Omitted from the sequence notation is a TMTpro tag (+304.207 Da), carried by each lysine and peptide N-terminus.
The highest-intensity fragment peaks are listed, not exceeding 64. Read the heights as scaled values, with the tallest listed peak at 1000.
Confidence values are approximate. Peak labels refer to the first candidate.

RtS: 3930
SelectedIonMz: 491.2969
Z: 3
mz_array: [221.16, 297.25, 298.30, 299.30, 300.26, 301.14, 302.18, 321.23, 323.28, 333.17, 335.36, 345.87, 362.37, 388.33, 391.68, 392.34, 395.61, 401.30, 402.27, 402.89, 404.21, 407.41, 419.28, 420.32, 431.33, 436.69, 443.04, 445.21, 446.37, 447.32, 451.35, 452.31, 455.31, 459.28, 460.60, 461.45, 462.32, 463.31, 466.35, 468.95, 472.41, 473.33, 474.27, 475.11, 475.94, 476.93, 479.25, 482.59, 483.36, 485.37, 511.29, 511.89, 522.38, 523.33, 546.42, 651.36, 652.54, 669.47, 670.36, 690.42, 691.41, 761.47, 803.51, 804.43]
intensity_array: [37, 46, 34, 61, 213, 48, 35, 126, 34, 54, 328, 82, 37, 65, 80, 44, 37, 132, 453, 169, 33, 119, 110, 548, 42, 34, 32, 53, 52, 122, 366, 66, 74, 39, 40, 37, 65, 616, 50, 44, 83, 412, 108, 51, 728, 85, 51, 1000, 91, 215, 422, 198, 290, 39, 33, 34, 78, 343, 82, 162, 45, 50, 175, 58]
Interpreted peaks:
- y1+ +K, 451.35
- y2+ +A, 522.38
- y3+ +F, 669.47
- y3++, 335.36
- y4++ +I, 391.68
- b4+, 690.42
- b4++, 345.87
- b5+ +I, 803.51
- b5++, 402.27
- b6++ +F, 475.94
- b7++ +A, 511.29
- prec-H2O+++, 485.37
- y1+ 13C, 452.31
- y2+ 13C, 523.33
- y3+ 13C, 670.36
- b4+ 13C, 691.41
- b5+ 13C, 804.43
Best match: AENAIFAK (0.95)
Chemical formula: C55[13C]14H112N12[15N]4O18
Calculated monoisotopic mass: 1470.8692 Da
Error: -0.2 ppm
Intensity explained: 41%
Bonds covered: 4 of 7
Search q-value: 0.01

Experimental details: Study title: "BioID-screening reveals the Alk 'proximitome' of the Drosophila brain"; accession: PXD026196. Sample from Drosophila melanogaster. The study maps proteins in proximity to the receptor tyrosine kinase Alk in the Drosophila larval brain by in vivo proximity labelling with BirA*, TurboID and miniTurbo fused to endogenous Alk via CRISPR/Cas9 knock-in. Biotinylated proteins were enriched on streptavidin and quantified by multiplexed TMTpro LC-MS/MS against control brains. Sample details: material: larval brain; extract: streptavidin pull-down of biotinylated proteins. The digest was prepared with trypsin. These are CID spectra acquired on Orbitrap Fusion Lumos. Low-resolution MS/MS; allow 0.5 m/z on fragment masses.